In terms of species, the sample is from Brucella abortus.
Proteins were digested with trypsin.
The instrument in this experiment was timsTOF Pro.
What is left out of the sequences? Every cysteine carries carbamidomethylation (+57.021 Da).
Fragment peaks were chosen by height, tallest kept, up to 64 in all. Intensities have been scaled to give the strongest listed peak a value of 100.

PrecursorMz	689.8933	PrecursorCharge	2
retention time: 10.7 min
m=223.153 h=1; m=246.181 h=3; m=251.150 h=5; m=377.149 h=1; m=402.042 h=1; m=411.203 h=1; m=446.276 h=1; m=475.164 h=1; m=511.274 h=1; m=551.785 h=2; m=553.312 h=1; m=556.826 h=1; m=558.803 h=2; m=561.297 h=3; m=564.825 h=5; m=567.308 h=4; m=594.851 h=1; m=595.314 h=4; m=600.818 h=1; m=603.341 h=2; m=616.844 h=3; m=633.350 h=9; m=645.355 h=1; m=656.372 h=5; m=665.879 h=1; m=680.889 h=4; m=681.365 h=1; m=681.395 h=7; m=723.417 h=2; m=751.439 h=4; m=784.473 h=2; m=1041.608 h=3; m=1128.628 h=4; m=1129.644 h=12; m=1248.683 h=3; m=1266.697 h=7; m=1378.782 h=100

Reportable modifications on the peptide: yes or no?
Negative.

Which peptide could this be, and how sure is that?
IHSGSIKPNQAVK
Probability correct: 0.99
Next best: n/a

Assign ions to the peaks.
a2 at 223.153; y2 at 246.181; b2 at 251.150; b11-NH3 2+ at 558.803; y11 2+ at 564.825; b11 2+ at 567.308; b6 at 595.314; b12 2+ at 616.844; y12 2+ at 633.350; y6 at 656.372; precursor-H2O 2+ at 680.889; precursor-H2O 2+ 13C at 681.395; b7 at 723.417; y7 at 784.473; y10 at 1041.608; y11 at 1128.628; y12-NH3 at 1248.683; precursor at 1378.782

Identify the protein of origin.
Large ribosomal subunit assembly factor BipA (bipA, Q578Z6), residues 224 to 236.

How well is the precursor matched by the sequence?
theoretical_mz=689.8937; error=-0.6 ppm.

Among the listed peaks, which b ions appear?
b2, b6, b7, b11 and b12.

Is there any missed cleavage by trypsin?
There are none.